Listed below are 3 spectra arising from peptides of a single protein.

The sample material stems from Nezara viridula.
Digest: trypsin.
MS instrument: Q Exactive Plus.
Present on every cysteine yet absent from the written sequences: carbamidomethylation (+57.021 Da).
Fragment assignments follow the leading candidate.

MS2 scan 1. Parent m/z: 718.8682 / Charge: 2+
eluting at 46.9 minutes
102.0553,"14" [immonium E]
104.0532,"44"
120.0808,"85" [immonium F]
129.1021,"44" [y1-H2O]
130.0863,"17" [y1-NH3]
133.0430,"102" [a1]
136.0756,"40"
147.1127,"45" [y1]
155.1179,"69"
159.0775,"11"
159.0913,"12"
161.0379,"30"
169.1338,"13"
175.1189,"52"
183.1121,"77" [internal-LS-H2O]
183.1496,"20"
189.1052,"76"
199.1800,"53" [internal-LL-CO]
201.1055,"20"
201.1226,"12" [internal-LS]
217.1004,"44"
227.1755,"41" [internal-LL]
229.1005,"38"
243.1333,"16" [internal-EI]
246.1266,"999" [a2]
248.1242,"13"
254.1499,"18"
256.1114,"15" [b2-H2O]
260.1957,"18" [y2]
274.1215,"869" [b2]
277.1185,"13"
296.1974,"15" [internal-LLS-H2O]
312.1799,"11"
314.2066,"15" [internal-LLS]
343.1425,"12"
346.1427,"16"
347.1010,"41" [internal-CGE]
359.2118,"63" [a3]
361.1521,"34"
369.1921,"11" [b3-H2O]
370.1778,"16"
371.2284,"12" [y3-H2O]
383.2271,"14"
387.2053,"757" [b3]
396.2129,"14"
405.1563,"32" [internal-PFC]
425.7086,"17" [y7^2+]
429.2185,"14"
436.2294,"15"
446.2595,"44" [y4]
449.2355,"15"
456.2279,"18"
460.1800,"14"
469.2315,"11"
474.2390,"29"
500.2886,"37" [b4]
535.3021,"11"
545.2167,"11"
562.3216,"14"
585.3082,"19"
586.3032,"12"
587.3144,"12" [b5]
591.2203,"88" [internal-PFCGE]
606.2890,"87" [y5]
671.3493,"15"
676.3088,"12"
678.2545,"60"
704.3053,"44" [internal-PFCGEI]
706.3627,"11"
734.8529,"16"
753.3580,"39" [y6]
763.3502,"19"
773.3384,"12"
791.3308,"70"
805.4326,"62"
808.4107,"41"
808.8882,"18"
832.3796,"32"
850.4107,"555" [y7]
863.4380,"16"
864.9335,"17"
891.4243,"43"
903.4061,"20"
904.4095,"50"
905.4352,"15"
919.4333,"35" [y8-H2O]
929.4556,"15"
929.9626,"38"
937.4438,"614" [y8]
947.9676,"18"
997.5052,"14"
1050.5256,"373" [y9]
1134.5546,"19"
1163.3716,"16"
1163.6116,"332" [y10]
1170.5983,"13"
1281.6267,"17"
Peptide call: CLLLSPFCGEIK (prob. 0.99)

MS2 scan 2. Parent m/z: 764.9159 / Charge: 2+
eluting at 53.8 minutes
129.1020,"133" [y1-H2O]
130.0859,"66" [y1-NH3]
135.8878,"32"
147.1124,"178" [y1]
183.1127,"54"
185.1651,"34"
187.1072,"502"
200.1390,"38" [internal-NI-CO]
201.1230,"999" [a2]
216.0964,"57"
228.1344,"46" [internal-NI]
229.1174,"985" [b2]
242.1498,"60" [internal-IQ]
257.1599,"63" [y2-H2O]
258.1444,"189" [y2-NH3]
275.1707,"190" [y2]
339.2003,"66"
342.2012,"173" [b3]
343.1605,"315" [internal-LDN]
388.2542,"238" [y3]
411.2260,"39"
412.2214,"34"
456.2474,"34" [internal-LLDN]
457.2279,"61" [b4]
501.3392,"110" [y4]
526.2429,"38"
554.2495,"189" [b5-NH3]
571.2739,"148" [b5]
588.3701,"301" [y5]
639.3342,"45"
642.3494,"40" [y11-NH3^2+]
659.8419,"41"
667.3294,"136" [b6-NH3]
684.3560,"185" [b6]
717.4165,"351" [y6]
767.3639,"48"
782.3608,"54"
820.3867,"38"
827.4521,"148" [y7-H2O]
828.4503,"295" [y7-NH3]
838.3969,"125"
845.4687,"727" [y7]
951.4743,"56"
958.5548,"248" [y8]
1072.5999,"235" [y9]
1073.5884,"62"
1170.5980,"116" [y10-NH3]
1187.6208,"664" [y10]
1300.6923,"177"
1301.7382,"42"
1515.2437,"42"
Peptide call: DLLDNIQESLLQK (prob. 0.99)

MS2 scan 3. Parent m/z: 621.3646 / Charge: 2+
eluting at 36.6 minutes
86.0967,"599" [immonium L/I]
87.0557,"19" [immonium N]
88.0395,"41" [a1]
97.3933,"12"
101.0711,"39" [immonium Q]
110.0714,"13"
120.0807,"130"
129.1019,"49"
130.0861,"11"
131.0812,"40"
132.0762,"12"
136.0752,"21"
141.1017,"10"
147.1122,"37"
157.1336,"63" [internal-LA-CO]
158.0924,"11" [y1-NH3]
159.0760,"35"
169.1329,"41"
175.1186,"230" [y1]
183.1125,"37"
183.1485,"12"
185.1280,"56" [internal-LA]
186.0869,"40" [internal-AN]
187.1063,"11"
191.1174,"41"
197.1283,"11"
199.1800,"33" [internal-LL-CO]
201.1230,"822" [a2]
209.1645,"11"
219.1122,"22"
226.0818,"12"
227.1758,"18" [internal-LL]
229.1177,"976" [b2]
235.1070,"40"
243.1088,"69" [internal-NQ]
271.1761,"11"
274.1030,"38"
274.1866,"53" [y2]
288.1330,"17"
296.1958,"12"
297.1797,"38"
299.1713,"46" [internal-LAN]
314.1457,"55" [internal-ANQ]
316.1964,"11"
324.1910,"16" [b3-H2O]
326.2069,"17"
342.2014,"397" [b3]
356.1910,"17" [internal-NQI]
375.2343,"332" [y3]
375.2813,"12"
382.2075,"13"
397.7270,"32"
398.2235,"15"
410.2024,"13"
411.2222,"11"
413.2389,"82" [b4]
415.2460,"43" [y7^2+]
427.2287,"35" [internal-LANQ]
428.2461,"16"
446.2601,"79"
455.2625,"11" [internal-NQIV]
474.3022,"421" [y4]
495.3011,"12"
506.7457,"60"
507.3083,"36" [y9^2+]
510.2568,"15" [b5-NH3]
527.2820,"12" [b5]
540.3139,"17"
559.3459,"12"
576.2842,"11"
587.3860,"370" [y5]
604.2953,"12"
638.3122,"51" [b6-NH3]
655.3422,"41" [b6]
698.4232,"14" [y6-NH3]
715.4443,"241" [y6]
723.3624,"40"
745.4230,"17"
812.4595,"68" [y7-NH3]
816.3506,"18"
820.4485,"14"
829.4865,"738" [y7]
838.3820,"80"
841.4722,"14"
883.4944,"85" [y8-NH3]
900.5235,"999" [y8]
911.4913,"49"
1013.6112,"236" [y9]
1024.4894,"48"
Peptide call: DLLANQIVTVR (prob. 0.99)

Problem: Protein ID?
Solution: Prolyl-tRNA synthetase (NEZAVI_LOCUS3256, A0A9P0H018).